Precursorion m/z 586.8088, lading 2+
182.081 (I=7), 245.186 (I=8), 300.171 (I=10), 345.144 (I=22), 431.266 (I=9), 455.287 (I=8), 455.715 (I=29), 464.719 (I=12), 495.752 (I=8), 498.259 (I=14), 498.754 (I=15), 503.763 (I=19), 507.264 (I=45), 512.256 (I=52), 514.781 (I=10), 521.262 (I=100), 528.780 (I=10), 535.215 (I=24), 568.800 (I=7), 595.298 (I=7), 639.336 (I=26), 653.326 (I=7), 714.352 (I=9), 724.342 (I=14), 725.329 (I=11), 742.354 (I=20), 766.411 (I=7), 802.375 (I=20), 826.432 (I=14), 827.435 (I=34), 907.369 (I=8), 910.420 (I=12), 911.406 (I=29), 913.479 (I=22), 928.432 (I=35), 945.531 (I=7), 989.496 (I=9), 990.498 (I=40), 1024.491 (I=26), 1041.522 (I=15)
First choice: QYAHLEWLL 90%
PTMs: none
Elemental formula: C57H81N13O14
Precursor error: +0.4 ppm
Matched intensity: 50%
Cleavages seen: 3 of 8
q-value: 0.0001
Precursor neutral mass: 1171.603 Da
Residues whose order the peaks leave open: Q1-E6
Ion assignments:
521.262: b_8++
512.256: b_8-H2O++
928.432: b_7+
455.715: b_7-H2O++
911.406: b_7-NH3+
1024.491: b_8-NH3+
742.354: b_6+
1041.522: b_8+
724.342: b_6-H2O+
464.719: b_7++
910.420: b_7-H2O+
725.329: b_6-NH3+
300.171: WL internal
431.266: y_3+
245.186: y_2+
595.298: b_5-H2O+

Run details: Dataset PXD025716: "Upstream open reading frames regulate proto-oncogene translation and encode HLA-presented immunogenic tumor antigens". Material from Homo sapiens was analysed. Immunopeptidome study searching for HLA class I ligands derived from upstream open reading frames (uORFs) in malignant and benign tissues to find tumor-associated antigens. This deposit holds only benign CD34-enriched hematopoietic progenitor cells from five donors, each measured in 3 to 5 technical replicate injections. HLA class I immunoaffinity purification with pan-HLA antibody W6/32 from CD34-enriched progenitor cells; peptides separated on 25 cm PepMap nano-LC column, 90 min gradient, Orbitrap Fusion Lumos, data-dependent top-speed CID, m/z 400–650. The samples were not digested with a protease. Fragmentation = CID.